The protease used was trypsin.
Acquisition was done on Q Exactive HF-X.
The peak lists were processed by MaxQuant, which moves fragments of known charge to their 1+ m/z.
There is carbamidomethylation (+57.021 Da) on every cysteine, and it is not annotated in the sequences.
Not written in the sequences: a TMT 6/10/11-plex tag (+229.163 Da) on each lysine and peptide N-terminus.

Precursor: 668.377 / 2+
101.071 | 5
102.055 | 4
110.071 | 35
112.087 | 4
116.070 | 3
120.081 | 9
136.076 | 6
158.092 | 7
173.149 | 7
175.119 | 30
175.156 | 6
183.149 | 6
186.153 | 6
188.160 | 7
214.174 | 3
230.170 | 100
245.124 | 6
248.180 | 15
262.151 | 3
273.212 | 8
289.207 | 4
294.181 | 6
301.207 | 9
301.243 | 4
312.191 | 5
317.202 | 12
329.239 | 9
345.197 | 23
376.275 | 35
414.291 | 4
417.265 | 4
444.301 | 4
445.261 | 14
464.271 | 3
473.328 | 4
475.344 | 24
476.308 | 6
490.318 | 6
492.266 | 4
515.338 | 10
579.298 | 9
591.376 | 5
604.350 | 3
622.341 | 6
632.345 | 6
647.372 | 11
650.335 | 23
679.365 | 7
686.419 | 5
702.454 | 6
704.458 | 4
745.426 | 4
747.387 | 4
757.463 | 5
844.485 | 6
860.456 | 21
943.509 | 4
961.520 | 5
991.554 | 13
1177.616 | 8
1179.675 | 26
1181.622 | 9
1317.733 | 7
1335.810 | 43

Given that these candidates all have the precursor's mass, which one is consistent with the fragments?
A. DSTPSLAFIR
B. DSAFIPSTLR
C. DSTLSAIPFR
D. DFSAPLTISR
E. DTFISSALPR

Final answer: D, DFSAPLTISR. Per candidate, the matched b and y ions number 3 for A, 6 for B, 3 for C, 12 for D and 3 for E.

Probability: 99%
Annotation: 175.119 -> y1; 262.151 -> y2; 686.419 -> y6; 757.463 -> y7; 844.485 -> y8; 991.554 -> y9; 345.197 -> b1; 492.266 -> b2; 579.298 -> b3; 650.335 -> b4; 747.387 -> b5; 961.520 -> b7; 158.092 -> y1-NH3; 245.124 -> y2-NH3; 943.509 -> b7-H2O; 317.202 -> a1; 464.271 -> a2; 622.341 -> a4; 294.181 -> internal-PLT-H2O; 312.191 -> internal-PLT; 112.087 -> immonium R-NH3; 120.081 -> immonium F; 230.170 -> whole tag